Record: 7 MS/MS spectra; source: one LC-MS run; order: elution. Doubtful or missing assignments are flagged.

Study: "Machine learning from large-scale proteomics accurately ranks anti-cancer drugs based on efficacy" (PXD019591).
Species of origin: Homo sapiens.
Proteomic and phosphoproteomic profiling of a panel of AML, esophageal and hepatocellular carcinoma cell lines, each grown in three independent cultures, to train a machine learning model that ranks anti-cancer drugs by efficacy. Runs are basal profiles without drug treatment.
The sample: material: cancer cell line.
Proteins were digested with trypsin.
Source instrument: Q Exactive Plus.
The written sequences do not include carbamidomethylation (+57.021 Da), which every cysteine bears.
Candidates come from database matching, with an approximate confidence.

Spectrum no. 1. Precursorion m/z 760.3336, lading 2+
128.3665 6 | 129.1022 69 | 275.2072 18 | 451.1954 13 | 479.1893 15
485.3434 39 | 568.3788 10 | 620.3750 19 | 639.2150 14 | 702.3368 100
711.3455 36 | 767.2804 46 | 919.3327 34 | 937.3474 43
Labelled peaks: 129.1022: y1-H2O; 275.2072: y2; 451.1954: a4; 479.1893: b4; 485.3434: y4; 568.3788: y5-H3PO4; 639.2150: b5; 711.3455: parent-H3PO4 2+; 767.2804: b6; 937.3474: b8-H3PO4
Hits:
#1 (pyro)-QETHCQST(ph)PLKK 95%
#2 (pyro)-QETHCQS(ph)TPLKK 5%
These differ only in where the modification sits.

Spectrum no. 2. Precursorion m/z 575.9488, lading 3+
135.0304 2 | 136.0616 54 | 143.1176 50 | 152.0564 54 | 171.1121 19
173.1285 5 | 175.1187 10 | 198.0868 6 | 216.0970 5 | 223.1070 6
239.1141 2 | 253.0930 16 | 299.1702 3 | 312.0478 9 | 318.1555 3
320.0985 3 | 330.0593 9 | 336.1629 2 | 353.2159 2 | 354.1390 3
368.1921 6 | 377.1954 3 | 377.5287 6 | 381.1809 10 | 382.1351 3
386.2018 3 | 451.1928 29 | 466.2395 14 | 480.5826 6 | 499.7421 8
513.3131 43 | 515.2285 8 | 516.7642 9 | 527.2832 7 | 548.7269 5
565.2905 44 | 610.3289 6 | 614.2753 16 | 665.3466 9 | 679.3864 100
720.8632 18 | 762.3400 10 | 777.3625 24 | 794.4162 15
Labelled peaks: 143.1176: a2; 171.1121: b2; 175.1187: y1; 198.0868: int(QS-H2O); 216.0970: int(QS); 239.1141: int(TH); 253.0930: int(HD); 299.1702: b3; 318.1555: int(PTH-H2O); 336.1629: int(PTH); 354.1390: int(THD); 368.1921: b4-H2O; 386.2018: b4; 451.1928: int(PTHD); 513.3131: y4; 515.2285: y8 2+; 516.7642: y9-H3PO4 2+; 565.2905: y10-H3PO4 2+; 614.2753: y10 2+; 665.3466: y12-H3PO4 2+; 777.3625: y6; 794.4162: y7-H3PO4
Hits:
#1 GLQSLPTHDPS(ph)PLQR 99%

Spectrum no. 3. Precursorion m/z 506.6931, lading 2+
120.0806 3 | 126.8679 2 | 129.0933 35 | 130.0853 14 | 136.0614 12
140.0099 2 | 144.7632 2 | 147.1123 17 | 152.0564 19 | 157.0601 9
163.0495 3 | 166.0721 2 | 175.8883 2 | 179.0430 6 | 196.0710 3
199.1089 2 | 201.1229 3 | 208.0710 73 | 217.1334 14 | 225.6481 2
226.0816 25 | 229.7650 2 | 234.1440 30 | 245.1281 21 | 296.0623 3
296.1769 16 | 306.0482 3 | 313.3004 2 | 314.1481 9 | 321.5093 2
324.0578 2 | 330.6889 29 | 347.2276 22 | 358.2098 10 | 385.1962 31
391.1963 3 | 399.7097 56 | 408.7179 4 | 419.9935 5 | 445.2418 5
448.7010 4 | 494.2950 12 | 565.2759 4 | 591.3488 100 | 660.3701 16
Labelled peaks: 120.0806: Imm-F; 130.0853: y1-NH3; 140.0099: a1; 147.1123: y1; 157.0601: b2-H3PO4; 201.1229: int(LS); 217.1334: int(PF-CO); 234.1440: y2; 245.1281: int(PF); 296.1769: y5 2+; 324.0578: b3-H3PO4; 330.6889: y6-H3PO4 2+; 347.2276: y3; 358.2098: int(PFL); 445.2418: int(PFLS); 494.2950: y4; 591.3488: y5; 660.3701: y6-H3PO4
Hits:
#1 S(ph)SS(ph)PFLSK 65%
#2 SS(ph)S(ph)PFLSK 30%
These differ only in where the modification sits.

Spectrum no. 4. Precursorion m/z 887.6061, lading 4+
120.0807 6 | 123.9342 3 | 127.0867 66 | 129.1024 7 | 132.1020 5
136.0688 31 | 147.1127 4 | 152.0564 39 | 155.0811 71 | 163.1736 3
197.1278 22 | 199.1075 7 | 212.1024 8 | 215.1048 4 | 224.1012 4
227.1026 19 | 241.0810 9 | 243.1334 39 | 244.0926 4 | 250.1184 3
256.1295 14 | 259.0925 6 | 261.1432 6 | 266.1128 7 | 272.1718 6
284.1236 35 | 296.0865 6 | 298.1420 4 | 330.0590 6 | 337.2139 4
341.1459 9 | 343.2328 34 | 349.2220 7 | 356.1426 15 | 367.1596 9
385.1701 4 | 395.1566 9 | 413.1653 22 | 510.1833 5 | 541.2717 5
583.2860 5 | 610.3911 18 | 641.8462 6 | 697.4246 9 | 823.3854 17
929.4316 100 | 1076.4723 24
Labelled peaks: 120.0807: Imm-F; 127.0867: a2; 132.1020: y1; 155.0811: b2; 243.1334: y2-H2O; 256.1295: a3; 261.1432: y2; 266.1128: b3-H2O; 284.1236: b3; 341.1459: int(PNE); 356.1426: int(PEE); 385.1701: a4; 395.1566: b4-H2O; 413.1653: b4; 510.1833: b5-NH3
Hits:
#1 GPEENYSRPEAPNEFYDGDHDNDKES(ph)DVEI 30%
#2 GPEENYS(ph)RPEAPNEFYDGDHDNDKESDVEI 20%
#3 GPEENYSRPEAPNEFY(ph)DGDHDNDKESDVEI 5%
#4 something else 45%
These differ only in where the modification sits.

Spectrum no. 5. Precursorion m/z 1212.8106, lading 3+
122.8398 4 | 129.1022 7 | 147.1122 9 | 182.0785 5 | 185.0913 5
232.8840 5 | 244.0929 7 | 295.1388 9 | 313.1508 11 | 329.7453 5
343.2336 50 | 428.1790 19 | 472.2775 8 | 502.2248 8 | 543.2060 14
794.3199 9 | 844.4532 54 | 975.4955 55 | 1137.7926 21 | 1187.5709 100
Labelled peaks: 129.1022: y1-H2O; 147.1122: y1; 185.0913: int(PS); 244.0929: int(QD); 295.1388: b4-H2O; 313.1508: b4; 343.2336: y3; 428.1790: int(PSQD); 472.2775: y4; 543.2060: int(PSQDD); 844.4532: y7; 975.4955: y8; 1187.5709: y10
Hits:
#1 GAPSQDDESGGIEDS(ph)PDRGACST(ph)PDMPQFEPVK 20%
#2 GAPSQDDESGGIEDS(ph)PDRGACS(ph)TPDMPQFEPVK 10%
#3 GAPSQDDES(ph)GGIEDS(ph)PDRGACSTPDMPQFEPVK 10%
#4 GAPSQDDES(ph)GGIEDSPDRGACST(ph)PDMPQFEPVK 5%
#5 something else 55%
These differ only in where the modification sits.

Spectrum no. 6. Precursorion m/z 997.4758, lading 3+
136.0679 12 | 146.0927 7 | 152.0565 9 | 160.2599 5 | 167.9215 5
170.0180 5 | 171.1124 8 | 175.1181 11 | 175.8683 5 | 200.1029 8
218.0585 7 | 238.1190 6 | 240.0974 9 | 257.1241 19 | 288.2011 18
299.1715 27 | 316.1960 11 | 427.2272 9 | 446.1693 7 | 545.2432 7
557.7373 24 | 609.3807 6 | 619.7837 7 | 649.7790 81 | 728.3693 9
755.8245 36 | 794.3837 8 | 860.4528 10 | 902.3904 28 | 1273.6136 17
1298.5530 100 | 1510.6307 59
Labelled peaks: 171.1124: b2; 175.1181: y1; 200.1029: int(AQ); 218.0585: int(GC); 257.1241: int(QQ); 299.1715: b3; 427.2272: b4; 446.1693: int(VGCE); 557.7373: y8 2+; 649.7790: y10 2+; 755.8245: y12 2+; 902.3904: y6; 1298.5530: y10; 1510.6307: y12
Hits:
#1 VAQQPLSLVGCEVVPDPSPDHLY(ph)SFR 90%

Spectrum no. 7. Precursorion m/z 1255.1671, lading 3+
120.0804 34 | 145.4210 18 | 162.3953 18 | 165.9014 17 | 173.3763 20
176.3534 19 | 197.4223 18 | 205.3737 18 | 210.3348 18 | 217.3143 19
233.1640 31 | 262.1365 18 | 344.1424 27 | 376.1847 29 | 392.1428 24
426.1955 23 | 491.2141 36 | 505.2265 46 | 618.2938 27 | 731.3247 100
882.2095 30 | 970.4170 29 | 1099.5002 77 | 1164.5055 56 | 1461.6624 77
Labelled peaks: 120.0804: Imm-F; 233.1640: a2; 262.1365: y2; 344.1424: int(DEV); 376.1847: b3; 392.1428: int(FDE); 426.1955: y7-H2O 2+; 491.2141: int(FDEV); 505.2265: b4; 731.3247: y13 2+; 970.4170: y8; 1099.5002: y20-H3PO4 2+; 1164.5055: y10; 1461.6624: y13
Hits:
#1 IFDEVMGCFSDS(ph)PPQS(ph)PTFPEAGHTSLYDEDK 40%
#2 IFDEVMGCFS(ph)DSPPQS(ph)PTFPEAGHTSLYDEDK 10%
#3 IFDEVMGCFSDS(ph)PPQSPT(ph)FPEAGHTSLYDEDK 5%
#4 something else 45%
These differ only in where the modification sits.